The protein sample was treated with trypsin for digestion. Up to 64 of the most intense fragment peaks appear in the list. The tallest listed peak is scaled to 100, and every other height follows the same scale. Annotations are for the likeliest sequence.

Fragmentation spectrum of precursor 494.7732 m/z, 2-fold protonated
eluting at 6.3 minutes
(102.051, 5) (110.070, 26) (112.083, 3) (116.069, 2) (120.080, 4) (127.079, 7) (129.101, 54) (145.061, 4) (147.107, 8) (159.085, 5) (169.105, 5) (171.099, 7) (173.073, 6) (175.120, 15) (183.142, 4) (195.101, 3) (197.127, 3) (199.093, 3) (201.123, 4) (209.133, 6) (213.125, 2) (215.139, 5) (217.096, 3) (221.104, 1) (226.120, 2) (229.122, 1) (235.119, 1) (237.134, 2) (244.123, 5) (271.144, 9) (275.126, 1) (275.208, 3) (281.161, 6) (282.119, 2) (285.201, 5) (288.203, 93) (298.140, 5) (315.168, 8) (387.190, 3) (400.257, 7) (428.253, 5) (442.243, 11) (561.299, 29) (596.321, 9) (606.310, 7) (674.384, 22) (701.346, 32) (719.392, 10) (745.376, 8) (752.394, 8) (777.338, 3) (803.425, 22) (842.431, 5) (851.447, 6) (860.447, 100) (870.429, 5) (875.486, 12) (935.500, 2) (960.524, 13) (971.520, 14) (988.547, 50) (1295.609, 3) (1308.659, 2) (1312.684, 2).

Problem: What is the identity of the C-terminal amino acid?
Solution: Arginine, symbol R.

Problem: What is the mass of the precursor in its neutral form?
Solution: 987.532 Da, calculated as (m/z − 1.00728) × 2.

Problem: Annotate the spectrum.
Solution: y1 175.120 | internal IS 201.123 | y4-NH3²⁺ 229.122 | y2 288.203 | b3-NH3 298.140 | b3 315.168 | internal GEIS 387.190 | a4 400.257 | b4 428.253 | y5 561.299 | y6 674.384 | b7 701.346 | y7 803.425 | y8-H2O 842.431 | y8 860.447 | prec 988.547

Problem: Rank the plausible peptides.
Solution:
#1 KGEISADLR - 99%

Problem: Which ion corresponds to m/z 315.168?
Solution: The signal at m/z 315.168 corresponds to b3, namely the first 3 residues (KGE), charge 1+.

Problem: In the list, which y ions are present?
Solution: y1, y2, y5, y6, y7 and y8.